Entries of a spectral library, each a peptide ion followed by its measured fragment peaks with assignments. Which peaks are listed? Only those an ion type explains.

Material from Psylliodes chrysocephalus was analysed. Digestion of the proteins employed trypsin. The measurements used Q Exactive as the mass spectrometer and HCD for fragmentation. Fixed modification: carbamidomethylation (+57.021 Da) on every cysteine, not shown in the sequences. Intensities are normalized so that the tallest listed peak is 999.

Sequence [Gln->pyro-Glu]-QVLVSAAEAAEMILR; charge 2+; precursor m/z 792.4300
158.092 14 y1-NH3+
159.076 29 int(SA)
169.097 33 int(VS-H2O)
175.119 184 y1+
183.113 35 a2+
185.165 150 int(VL-CO)
187.108 84 int(VS)
201.088 50 int(AE)
211.107 15 b2+
213.160 144 int(VL)
230.114 43 int(SAA)
240.135 48 int(VSA-H2O)
258.144 13 int(VSA)
271.177 28 y2-NH3+
272.125 29 int(AAE)
282.181 67 int(LVS-H2O)
288.203 162 y2+
296.197 97 a3+
300.192 52 int(LVS)
324.192 648 b3+
329.180 14 int(VSAA)
343.160 12 int(AAEA)
359.156 74 int(SAAE)
395.265 336 a4+
401.288 94 y3+
423.260 519 b4+
492.281 237 b5-H2O+
510.292 161 b5+
532.327 168 y4+
563.318 207 b6-H2O+
581.332 83 b6+
652.367 93 b7+
661.371 163 y5+
732.408 287 y6+
781.410 58 b8+
803.445 416 y7+
852.453 80 b9+
914.475 27 y8-H2O+
923.486 14 b10+
932.486 433 y8+
1003.525 630 y9+
1074.561 377 y10+
1143.581 53 y11-H2O+
1161.594 999 y11+
1260.664 53 y12+
Estimated confidence: 0.99

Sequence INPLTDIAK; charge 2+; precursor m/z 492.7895
70.066 320 immonium P
74.061 65 immonium T
84.081 111 immonium K-NH3
86.097 999 immonium L/I
87.056 31 immonium N
129.102 178 y1-H2O+
130.086 77 y1-NH3+
147.113 170 y1+
200.139 182 a2+
201.123 62 y2-NH3+
211.108 104 b2-NH3+
218.149 34 y2+
228.134 263 b2+
331.232 32 y3+
379.226 299 y7++
427.217 61 int(PLTD)
547.310 67 y5+
660.384 35 y6+
757.446 252 y7+
Estimated confidence: 0.98

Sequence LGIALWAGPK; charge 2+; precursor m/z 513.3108
84.081 24 immonium K-NH3
86.097 999 immonium L/I
129.103 36 y1-H2O+
130.086 15 y1-NH3+
143.118 68 a2+
147.113 40 y1+
157.134 39 int(IA-CO)
159.092 24 immonium W
171.113 112 b2+
185.128 51 int(IA)
242.150 42 int(GIA)
244.166 46 y2+
284.197 84 b3+
301.187 98 y3+
327.240 20 a4+
355.234 45 b4+
372.224 78 y4+
428.259 19 y8++
456.767 15 y9++
504.305 13 p-H2O++
558.304 116 y5+
671.388 162 y6+
742.425 331 y7+
855.508 51 y8+
912.531 152 y9+
Estimated confidence: 0.99

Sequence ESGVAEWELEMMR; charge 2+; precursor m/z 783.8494
159.091 86 immonium W
175.119 130 y1+
189.087 60 a2+
199.071 92 b2-H2O+
217.082 57 b2+
244.130 67 int(SGV)
256.093 158 b3-H2O+
274.102 343 b3+
306.159 76 y2+
345.177 212 a4+
355.160 363 b4-H2O+
373.172 117 b4+
426.197 185 b5-H2O+
437.199 205 y3+
555.242 64 b6-H2O+
566.240 184 y4+
679.325 305 y5+
808.370 404 y6+
994.446 751 y7+
1123.490 569 y8+
1194.526 999 y9+
1350.605 92 y11+
Estimated confidence: 0.99